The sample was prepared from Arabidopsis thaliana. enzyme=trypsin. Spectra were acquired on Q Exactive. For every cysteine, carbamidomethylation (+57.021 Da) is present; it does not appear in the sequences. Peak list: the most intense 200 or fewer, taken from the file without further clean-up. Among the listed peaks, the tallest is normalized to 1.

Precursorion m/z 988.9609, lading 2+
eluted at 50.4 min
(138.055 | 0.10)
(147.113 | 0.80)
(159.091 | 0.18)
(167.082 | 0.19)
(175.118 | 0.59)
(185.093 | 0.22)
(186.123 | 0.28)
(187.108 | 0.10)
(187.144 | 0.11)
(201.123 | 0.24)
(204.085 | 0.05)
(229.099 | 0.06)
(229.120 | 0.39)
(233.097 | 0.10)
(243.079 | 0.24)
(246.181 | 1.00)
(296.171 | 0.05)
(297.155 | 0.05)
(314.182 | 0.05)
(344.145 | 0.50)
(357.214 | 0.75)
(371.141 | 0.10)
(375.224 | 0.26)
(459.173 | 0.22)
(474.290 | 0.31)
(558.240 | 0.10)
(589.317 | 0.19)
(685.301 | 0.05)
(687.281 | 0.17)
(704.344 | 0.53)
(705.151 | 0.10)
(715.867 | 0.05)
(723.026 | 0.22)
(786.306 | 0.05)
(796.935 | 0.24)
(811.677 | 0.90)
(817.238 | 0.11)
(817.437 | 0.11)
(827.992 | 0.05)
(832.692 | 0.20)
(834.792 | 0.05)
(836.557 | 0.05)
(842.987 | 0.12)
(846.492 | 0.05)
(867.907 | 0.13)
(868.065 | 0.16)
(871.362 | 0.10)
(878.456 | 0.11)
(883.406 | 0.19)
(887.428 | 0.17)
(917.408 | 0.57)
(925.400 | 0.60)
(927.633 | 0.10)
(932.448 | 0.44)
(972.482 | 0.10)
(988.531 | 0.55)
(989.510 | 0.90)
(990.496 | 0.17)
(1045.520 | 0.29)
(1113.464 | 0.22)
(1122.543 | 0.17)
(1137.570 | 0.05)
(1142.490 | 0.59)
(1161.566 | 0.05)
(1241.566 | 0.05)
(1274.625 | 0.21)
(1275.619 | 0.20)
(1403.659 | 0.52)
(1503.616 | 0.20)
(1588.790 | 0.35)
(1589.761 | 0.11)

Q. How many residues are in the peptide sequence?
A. Residue count: 17.

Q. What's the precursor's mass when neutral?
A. The expression (m/z − 1.00728) × 2 evaluates to 1975.907 Da.

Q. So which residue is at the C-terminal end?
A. Lysine, K.

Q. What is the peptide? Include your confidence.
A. EMQGKENDIDLDDVEVK (almost certain)

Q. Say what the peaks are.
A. 147.113 y1 | 186.123 internal GK | 201.123 internal DI-28 | 229.120 internal DI | 233.097 a2 | 243.079 b2-18 | 246.181 y2 | 314.182 internal QGK | 344.145 internal DID | 357.214 y3-18 | 371.141 b3-18 | 375.224 y3 | 459.173 internal DLDD | 474.290 y4 | 589.317 y5 | 685.301 b6-18 | 704.344 y6 | 817.437 y7 | 932.448 y8 | 1045.520 y9 | 1142.490 b10-18 | 1274.625 y11 | 1275.619 y11 M+1 | 1403.659 y12 | 1503.616 b13 | 1588.790 y14

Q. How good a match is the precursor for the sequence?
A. Since the calculated m/z is 988.9595, the error works out to +1.4 ppm.